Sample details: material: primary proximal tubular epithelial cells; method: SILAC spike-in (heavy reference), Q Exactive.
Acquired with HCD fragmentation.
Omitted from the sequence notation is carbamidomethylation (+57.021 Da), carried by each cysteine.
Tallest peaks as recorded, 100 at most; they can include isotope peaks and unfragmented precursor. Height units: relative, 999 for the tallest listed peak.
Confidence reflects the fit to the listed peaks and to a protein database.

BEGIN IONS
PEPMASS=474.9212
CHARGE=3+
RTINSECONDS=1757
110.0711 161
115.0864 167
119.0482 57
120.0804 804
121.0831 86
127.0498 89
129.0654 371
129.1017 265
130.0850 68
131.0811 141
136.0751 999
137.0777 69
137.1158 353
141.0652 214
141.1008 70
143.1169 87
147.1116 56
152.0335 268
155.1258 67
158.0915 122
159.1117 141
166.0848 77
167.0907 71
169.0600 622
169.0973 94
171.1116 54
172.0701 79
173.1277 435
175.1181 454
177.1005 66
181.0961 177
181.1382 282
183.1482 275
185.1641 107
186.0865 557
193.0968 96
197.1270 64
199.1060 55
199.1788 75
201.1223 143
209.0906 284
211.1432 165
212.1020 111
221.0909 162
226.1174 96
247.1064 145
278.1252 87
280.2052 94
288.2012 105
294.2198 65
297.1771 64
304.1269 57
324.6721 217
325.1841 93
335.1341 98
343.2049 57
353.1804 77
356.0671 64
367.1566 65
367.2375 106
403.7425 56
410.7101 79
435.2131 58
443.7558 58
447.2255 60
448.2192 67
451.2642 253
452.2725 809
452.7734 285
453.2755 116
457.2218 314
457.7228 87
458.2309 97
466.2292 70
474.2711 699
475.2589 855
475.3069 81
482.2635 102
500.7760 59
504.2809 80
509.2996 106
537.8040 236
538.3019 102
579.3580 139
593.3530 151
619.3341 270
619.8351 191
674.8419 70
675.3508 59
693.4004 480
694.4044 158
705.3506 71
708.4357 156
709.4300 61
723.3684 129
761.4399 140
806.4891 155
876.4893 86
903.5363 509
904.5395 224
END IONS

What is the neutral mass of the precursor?
Subtract 1.00728 from the m/z and multiply the result by 3: 1421.742 Da.

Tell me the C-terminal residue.
R, arginine.

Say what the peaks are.
mz,ion
136.0751,Y immonium
137.0777,Y immonium 13C
158.0915,a2
169.0600,b2-17
175.1181,y1
186.0865,b2
288.2012,y2
325.1841,internal NPL
335.1341,internal YGN
403.7425,y6^2
443.7558,y7-17^2
451.2642,y3
452.2725,y7^2
452.7734,y7^2 13C
453.2755,y7^2 13C2
500.7760,y8-17^2
537.8040,y9^2
538.3019,y9^2 13C
579.3580,y4
619.3341,y10^2
619.8351,y10^2 13C
693.4004,y5
694.4044,y5 13C
806.4891,y6
903.5363,y7
904.5395,y7 13C

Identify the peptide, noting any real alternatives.
GQYGNPLNKYIR (firm)

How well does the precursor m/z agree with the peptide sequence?
Since the calculated m/z is 474.9211, the error works out to +0.2 ppm.